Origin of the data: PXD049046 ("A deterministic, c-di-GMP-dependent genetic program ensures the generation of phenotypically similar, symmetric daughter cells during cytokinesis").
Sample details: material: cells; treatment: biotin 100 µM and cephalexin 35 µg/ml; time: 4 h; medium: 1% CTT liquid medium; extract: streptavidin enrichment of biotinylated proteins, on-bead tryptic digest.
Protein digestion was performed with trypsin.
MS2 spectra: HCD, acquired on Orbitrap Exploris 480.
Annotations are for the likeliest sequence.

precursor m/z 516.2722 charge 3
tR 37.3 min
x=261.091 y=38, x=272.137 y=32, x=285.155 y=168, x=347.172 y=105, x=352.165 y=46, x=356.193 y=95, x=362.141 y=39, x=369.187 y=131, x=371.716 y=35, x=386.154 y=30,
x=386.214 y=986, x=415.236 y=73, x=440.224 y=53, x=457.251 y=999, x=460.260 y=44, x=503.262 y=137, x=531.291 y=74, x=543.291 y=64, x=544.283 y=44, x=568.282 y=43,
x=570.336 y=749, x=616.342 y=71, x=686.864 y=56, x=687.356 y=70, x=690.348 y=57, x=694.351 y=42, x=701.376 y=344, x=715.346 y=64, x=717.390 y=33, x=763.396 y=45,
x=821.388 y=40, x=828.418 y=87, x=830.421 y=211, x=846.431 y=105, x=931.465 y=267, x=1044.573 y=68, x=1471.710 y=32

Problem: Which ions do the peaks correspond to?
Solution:
y4	457.251
y3	386.214
y5	570.336
y6	701.376
y8	931.465
y7	830.421
b3	285.155
b5	503.262
y3-NH3	369.187
b8	846.431
internal QAF	347.172
b4	356.193
b8-H2O	828.418
b6	616.342
y4-NH3	440.224
internal EM	261.091
b7	717.390
y2-NH3	272.137

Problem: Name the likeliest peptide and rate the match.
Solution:
1. GVQAFITEMLAPNR 99%